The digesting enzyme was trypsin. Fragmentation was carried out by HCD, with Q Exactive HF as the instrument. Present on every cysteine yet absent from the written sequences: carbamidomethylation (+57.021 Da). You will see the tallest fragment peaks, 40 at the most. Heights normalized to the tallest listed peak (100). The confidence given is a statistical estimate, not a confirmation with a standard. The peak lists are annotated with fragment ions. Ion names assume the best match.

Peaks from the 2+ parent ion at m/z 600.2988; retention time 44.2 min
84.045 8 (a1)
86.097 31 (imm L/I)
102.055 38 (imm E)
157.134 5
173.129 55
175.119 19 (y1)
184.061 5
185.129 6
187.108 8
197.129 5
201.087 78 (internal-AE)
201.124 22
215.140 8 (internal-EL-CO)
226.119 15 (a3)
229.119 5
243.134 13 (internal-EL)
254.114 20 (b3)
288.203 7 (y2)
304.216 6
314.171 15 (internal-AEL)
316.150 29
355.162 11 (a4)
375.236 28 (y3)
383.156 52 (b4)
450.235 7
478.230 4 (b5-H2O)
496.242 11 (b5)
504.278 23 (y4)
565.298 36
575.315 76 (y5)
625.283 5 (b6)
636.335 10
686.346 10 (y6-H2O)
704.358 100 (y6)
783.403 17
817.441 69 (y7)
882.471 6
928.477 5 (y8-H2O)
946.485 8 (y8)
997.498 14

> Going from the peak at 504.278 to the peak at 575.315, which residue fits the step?
The gap amounts to 71.037; the matching residue is alanine (A) at residue mass 71.037.

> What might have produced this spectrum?
(pyro)-QAAELEAESIR 0.99
Probable second peptide in the scan: SLDVFAPGTYK, 2+, precursor 599.31. Ions: b2 201.12, b3 316.15, y5 565.30, y6 636.34, y7 783.40, y8 882.47, y9 997.50